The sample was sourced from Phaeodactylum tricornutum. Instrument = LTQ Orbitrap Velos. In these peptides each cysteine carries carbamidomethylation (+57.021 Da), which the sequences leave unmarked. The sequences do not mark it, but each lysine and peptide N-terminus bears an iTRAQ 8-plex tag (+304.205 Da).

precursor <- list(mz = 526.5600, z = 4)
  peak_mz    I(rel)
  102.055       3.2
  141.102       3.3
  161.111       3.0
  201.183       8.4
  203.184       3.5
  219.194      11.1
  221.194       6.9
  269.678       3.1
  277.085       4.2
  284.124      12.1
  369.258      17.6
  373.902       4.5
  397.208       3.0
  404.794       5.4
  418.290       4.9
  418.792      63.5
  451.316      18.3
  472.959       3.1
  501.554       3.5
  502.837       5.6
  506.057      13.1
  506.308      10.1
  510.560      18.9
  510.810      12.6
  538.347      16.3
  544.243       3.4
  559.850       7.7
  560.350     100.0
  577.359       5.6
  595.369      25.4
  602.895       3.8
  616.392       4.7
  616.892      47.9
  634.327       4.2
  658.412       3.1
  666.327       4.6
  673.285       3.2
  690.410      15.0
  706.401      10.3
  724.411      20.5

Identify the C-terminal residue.
Lysine, i.e. K.

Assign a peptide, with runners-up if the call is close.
{"KVPADLM(ox)EGSK": "confident, 99%"}

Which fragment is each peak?
immonium E at 102.055; y2++ at 269.678; internal M(ox)E at 277.085; internal PAD at 284.124; b1++ at 369.258; internal PADL at 397.208; b2++ at 418.792; y1 at 451.316; b4++ at 502.837; precursor-CH4SO++++ at 510.560; precursor-CH4SO++++ M+1 at 510.810; y2 at 538.347; internal PADLM(ox) at 544.243; b5++ at 560.350; y3-H2O at 577.359; y3 at 595.369; b6++ at 616.892; y9++ at 634.327; internal PADLM(ox)E at 673.285; b7++ at 690.410; y4-H2O at 706.401; y4 at 724.411

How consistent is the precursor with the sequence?
We calculate m/z 526.5616, so the error is -3.1 ppm.

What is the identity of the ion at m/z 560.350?
For m/z 560.350, the assignment is b5++: the first 5 residues (KVPAD), charge 2+.

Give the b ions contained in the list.
b1, b2, b4, b5, b6 and b7.